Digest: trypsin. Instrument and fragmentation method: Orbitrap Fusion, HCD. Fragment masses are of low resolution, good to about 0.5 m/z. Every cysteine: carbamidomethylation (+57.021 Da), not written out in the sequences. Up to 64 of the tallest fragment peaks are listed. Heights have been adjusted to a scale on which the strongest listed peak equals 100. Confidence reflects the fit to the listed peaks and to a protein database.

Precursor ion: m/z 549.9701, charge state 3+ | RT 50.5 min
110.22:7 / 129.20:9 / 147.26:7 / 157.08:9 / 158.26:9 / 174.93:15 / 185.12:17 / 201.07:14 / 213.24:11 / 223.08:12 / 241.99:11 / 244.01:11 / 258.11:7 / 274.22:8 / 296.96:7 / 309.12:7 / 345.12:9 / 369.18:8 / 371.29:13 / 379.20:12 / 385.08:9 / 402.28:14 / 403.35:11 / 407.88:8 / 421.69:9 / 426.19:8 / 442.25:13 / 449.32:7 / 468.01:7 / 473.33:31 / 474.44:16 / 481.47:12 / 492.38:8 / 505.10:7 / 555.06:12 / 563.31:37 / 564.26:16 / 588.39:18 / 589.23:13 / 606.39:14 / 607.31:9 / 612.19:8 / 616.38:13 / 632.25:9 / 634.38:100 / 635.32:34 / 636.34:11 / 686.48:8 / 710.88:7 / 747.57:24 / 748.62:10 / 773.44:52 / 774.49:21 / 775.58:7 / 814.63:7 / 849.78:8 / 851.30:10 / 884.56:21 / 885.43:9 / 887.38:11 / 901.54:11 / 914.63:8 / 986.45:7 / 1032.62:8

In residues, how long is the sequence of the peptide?
A total of 17 residues.

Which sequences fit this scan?
HAGLLAAIQGQDAGAVR
Confidence: high, 99%

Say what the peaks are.
- y2+, 274.22
- y3+, 345.12
- b4+, 379.20
- y4+, 402.28
- y9-H2O++, 442.25
- y5+, 473.33
- b5+, 492.38
- b6+, 563.31
- b6+ isotope, 564.26
- y6+, 588.39
- a7+, 606.39
- b7-H2O+, 616.38
- b7+, 634.38
- b7+ isotope, 635.32
- b8+, 747.57
- b8+ isotope, 748.62
- y8+, 773.44
- y8+ isotope, 774.49
- y9+, 901.54
- b10-H2O+, 914.63

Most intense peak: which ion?
The ion observed at m/z 634.38 is b7+. It represents the first 7 residues (HAGLLAA), charge 1+.

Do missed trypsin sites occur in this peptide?
The peptide contains none.

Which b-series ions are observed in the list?
b4, b5, b6, b7 and b8.